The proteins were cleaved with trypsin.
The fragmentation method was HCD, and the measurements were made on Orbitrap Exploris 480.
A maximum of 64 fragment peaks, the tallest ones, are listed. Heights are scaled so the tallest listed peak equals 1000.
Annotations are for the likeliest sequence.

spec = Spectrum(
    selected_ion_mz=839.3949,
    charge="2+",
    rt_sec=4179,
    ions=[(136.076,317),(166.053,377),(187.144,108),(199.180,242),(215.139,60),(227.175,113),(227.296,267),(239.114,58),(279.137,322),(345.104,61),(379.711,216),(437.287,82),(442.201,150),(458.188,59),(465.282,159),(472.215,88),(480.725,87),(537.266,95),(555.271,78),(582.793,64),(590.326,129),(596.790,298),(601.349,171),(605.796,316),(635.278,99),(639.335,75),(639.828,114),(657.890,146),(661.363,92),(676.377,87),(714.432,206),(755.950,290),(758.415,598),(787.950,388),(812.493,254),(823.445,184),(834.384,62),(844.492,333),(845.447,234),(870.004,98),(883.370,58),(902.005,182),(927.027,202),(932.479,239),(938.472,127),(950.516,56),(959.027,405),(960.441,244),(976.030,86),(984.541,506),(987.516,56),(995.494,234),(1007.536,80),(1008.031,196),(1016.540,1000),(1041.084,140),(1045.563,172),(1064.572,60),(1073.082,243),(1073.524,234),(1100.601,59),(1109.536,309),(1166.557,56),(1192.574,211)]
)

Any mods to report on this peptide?
Yes; oxidation on M13.

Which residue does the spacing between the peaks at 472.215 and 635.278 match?
Subtraction gives 163.063, which matches the residue mass of tyrosine (Y) (163.063).

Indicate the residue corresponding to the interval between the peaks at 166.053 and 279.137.
With a residue mass of 113.084, leucine or isoleucine (L/I) matches the gap of 113.084.

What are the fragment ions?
{"166.053": "y1+ +M[Oxidation]", "279.137": "y2+ +L", "442.201": "y3+ +Y", "472.215": "b4+", "635.278": "b5+ +Y", "960.441": "b8+ +PID", "480.725": "b8++", "1073.524": "b9+ +L", "537.266": "b9++", "215.139": "y2-CH4SO+", "136.076": "imm. Y"}

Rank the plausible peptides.
RAEDYPIDLYYLM[Oxidation] [99%]

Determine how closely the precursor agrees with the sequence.
Compared with the calculated m/z (839.3951), the error amounts to -0.2 ppm.

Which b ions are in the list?
b4, b5, b8 and b9.

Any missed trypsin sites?
Count: 1. Location: after R1.